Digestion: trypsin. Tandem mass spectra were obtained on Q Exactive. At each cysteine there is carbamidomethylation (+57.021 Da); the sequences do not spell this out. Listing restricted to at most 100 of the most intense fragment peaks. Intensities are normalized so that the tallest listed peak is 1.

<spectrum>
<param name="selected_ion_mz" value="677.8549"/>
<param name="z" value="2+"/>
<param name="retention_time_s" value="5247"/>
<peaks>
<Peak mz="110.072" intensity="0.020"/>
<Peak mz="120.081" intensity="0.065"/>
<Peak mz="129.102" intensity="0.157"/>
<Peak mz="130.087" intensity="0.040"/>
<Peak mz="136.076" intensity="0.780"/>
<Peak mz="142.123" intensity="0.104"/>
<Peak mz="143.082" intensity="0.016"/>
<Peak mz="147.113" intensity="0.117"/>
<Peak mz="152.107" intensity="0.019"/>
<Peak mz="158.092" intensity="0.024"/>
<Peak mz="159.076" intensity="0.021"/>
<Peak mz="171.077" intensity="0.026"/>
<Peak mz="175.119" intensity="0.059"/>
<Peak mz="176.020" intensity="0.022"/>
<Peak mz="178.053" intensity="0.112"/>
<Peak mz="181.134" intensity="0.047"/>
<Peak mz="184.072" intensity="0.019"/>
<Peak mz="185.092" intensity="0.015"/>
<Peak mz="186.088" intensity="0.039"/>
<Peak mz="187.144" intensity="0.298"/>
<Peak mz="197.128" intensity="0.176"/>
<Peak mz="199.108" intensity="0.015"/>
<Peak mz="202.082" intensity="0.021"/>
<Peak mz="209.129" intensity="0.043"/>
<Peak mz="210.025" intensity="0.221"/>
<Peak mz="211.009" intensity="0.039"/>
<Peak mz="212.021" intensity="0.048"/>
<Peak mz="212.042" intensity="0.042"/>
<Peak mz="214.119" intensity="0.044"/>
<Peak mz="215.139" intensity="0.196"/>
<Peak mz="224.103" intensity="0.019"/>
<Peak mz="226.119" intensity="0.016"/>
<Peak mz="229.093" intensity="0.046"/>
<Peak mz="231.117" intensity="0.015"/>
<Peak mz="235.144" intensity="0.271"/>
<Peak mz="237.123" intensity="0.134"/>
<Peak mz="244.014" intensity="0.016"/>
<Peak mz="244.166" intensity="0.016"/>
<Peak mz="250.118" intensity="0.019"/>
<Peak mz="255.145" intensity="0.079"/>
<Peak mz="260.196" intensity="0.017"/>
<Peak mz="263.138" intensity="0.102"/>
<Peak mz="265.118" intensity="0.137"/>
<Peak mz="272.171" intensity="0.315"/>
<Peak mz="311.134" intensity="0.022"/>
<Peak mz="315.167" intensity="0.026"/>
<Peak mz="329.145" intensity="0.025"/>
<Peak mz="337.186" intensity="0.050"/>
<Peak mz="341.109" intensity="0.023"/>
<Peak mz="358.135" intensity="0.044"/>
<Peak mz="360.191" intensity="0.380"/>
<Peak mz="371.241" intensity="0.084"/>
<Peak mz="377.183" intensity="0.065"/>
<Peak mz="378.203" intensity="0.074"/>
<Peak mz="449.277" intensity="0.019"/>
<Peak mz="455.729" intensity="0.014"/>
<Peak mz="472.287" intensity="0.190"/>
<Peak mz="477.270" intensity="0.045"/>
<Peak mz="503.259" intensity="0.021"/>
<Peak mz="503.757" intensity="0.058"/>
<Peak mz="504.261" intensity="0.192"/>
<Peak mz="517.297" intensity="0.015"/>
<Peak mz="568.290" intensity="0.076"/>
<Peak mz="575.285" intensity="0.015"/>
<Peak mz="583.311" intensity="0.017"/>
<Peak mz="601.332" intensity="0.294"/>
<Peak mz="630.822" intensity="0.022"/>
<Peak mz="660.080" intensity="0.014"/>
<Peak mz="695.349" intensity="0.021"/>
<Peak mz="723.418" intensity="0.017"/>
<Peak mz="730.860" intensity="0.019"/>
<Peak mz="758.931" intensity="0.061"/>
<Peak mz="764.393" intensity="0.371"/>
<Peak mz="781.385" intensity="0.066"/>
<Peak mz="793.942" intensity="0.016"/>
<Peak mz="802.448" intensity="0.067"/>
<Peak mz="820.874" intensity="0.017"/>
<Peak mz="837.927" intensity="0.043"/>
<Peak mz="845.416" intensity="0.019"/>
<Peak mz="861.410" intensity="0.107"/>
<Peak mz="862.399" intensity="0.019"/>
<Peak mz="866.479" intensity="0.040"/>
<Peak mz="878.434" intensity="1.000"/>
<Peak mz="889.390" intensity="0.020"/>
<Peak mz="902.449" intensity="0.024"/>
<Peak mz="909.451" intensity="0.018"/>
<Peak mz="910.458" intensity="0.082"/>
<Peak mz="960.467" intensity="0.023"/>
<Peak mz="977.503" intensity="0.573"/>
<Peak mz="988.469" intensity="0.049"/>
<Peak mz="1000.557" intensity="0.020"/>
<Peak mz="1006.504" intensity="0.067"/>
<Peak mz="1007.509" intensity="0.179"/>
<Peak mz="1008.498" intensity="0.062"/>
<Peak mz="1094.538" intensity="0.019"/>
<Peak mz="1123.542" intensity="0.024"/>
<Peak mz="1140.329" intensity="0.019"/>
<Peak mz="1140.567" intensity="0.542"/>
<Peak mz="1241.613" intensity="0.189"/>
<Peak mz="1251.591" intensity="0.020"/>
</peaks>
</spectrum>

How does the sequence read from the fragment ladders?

Precursor neutral mass is 1353.695 Da (m/z 677.8549, charge state 2+).

From a start of water plus a proton (19.018), the y ions read from the C-terminal end:
y1 175.119: +156.101 = R
y2 272.171: +97.052 = P
y3 371.241: +99.070 = V
y4 472.287: +101.046 = T
y5 601.332: +129.045 = E
y6 764.393: +163.061 = Y
y7 878.434: +114.041 = N
y8 977.503: +99.069 = V
y9 1140.567: +163.064 = Y
y10 1241.613: +101.046 = T
MH+ - last y ion: 113.09 = L/I

The b-ion series, read from the N-terminus, with a start of 1.007 (one proton):
b2 215.139: +214.132 = possibly L/I + T (order not shown)
b3 378.203: +163.064 = Y
b4 477.270: +99.067 = V

The match is the peptide ITYVNYETVPR. Its calculated mass is 1353.693 Da. Caveat: nothing in these steps tells L from I.

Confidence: near certain, 99%
Peak identities: 136.076 [Y immonium], 158.092 [y1-NH3+], 175.119 [y1+], 187.144 [a2+], 197.128 [b2-H2O+], 214.119 [int. VN], 215.139 [b2+], 235.144 [int. YV-CO], 237.123 [int. TY-CO], 255.145 [y2-NH3+], 263.138 [int. YV], 265.118 [int. TY], 272.171 [y2+], 360.191 [b3-H2O+], 371.241 [y3+], 377.183 [int. YVN], 378.203 [b3+], 449.277 [a4+], 472.287 [y4+], 477.270 [b4+], 601.332 [y5+], 764.393 [y6+], 861.410 [y7-NH3+], 878.434 [y7+], 977.503 [y8+], 1123.542 [y9-NH3+], 1140.567 [y9+], 1241.613 [y10+]